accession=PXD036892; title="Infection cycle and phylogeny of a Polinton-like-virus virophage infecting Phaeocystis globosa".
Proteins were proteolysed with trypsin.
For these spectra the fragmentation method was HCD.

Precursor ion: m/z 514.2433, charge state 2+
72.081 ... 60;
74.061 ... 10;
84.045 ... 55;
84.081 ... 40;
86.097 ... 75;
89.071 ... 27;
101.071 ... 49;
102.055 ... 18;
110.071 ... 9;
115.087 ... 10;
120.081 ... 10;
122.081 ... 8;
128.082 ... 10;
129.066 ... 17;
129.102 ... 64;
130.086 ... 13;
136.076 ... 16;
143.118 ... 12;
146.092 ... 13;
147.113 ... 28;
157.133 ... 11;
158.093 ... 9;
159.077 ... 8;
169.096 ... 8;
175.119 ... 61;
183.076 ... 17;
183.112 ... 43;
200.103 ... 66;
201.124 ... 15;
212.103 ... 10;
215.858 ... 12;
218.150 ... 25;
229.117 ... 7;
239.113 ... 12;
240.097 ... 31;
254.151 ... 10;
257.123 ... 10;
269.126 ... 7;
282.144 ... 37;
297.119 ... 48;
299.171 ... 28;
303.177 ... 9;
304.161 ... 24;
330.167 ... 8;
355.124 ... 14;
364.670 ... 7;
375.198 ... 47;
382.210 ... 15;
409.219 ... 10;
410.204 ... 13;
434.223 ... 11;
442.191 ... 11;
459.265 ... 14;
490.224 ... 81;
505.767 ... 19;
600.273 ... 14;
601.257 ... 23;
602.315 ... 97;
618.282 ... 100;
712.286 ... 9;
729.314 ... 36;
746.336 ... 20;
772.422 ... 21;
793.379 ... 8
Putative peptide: (pyro)-QVAQQDAER
Match confidence: 99%
Other possibilities: none close
Chemical formula: C41H66N14O17
Calculated monoisotopic mass: 1026.4730 Da
Precursor error: -1.0 ppm
Bond coverage: 6 of 8
Protein match: Prohibitin (PANT1444_LOCUS11121, A0A7S0EQP5)
Precursor neutral mass: 1026.472 Da
Labelled peaks: 72.081 -> immonium V, 84.045 -> a_1, 101.071 -> immonium Q, 102.055 -> immonium E, 158.093 -> y_1-17, 175.119 -> y_1, 183.112 -> a_2, 254.151 -> a_3, 282.144 -> b_3, 299.171 -> internal VAQ, 304.161 -> y_2, 364.670 -> y_6-18^2, 375.198 -> y_3, 382.210 -> a_4, 410.204 -> b_4, 490.224 -> y_4, 600.273 -> y_5-18, 601.257 -> y_5-17, 618.282 -> y_5, 729.314 -> y_6-17, 746.336 -> y_6